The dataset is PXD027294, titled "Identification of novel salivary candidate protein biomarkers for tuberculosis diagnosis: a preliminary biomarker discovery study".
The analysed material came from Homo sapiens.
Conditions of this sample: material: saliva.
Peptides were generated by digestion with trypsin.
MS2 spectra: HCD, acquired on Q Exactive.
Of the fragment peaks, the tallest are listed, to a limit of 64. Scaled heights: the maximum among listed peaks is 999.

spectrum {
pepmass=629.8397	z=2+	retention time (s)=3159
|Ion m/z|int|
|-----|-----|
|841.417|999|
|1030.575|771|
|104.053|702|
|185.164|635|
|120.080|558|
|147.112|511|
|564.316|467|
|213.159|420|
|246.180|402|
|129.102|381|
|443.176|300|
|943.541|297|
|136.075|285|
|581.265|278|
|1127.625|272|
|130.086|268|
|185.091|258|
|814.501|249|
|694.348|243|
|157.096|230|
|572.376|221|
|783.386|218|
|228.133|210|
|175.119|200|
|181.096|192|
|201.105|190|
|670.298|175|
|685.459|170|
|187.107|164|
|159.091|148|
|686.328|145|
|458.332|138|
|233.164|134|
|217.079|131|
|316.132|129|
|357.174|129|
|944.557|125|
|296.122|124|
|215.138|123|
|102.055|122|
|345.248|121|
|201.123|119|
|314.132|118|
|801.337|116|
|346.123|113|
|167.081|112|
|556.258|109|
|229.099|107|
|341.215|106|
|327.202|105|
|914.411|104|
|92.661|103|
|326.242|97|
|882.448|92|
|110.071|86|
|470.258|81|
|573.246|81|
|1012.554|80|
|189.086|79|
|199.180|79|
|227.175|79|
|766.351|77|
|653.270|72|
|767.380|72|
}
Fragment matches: {"102.055": "imm(E)", "104.053": "imm(M)", "129.102": "y1-H2O", "130.086": "y1-NH3", "147.112": "y1", "201.105": "a2", "229.099": "b2", "246.180": "y2", "296.122": "int(PSE-H2O)", "314.132": "int(PSE)", "316.132": "b3", "327.202": "int(NLV)", "341.215": "int(INL)", "345.248": "y3", "346.123": "int(SEE)", "357.174": "int(EIN)", "443.176": "int(PSEE)", "458.332": "y4", "470.258": "int(EINL)", "556.258": "int(PSEEI)", "564.316": "y10(2+)", "572.376": "y5", "670.298": "int(PSEEIN)", "685.459": "y6", "801.337": "b7", "814.501": "y7", "943.541": "y8", "1012.554": "y9-H2O", "1030.575": "y9", "1127.625": "y10"}
Leading candidate: MPSEEINLVVK
Confidence: high, 99%
Close rivals: none found
Calculated monoisotopic mass: 1257.6639 Da | Precursor error: +0.8 ppm | Share of listed intensity explained: 50% | From protein: Alpha-2-macroglobulin-like protein 1 (A2ML1, A8K2U0) | Organism: Homo sapiens | Measured neutral mass: 1257.665 Da | Specificity: one end was not made by the enzyme | Order not shown by the fragments: none